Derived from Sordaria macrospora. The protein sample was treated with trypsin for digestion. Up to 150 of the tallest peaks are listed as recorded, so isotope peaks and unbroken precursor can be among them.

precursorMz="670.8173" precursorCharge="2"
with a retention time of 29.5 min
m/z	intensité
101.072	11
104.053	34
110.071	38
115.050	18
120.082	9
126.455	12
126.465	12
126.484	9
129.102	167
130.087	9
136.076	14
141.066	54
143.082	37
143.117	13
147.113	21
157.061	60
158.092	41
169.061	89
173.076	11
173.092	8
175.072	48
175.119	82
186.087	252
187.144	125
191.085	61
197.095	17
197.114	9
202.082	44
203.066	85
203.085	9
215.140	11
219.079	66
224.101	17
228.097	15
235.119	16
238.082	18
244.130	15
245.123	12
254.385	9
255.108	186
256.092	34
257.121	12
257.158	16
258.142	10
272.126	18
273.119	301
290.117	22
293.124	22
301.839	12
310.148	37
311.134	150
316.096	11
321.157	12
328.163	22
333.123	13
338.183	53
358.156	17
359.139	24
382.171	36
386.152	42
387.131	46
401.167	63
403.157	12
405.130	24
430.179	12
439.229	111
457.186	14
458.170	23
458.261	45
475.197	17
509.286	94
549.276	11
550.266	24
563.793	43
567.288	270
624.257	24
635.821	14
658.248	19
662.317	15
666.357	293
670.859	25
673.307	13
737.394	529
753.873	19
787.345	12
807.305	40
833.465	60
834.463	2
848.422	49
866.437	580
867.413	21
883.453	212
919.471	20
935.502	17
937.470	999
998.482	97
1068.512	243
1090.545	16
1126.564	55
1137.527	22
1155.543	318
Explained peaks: 175.12 y1 +R | 338.18 y2 +Y | 439.23 y3 +T | 567.29 y4 +Q | 666.36 y5 +V | 737.39 y6 +A | 866.44 y7 +E | 937.47 y8 +A | 1068.51 y9 +M | 1155.54 y10 +S | 186.09 b2 +AN | 273.12 b3 +S | 475.20 b5 +MA | 321.16 y2-NH3 | 549.28 y4-H2O | 550.27 y4-NH3 | 848.42 y7-H2O | 919.47 y8-H2O | 1137.53 y10-H2O | 169.06 b2-NH3 | 255.11 b3-H2O | 256.09 b3-NH3 | 386.15 b4-H2O | 387.13 b4-NH3 | 457.19 b5-H2O | 458.17 b5-NH3 | 658.25 b7-NH3 | 158.09 a2 | 245.12 a3 | 191.09 internal SM-CO | 202.08 internal NS | 203.09 internal MA | 219.08 internal SM | 272.13 internal AEA | 290.12 internal SMA | 333.12 internal NSM | 101.07 Q immonium | 104.05 M immonium | 136.08 Y immonium
Putative peptide: ANSMAEAVQTYR
Chance of being right: 99%
Formula: C55H89N17O20S
Calculated monoisotopic mass: 1339.6190 Da
Error: +0.7 ppm
Backbone bonds with an ion: 10 of 11
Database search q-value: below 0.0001
Protein match: ubiquitinyl hydrolase 1 (SMACR_12609, A0A8S8ZXM1)
Order taken from the database: A1-N2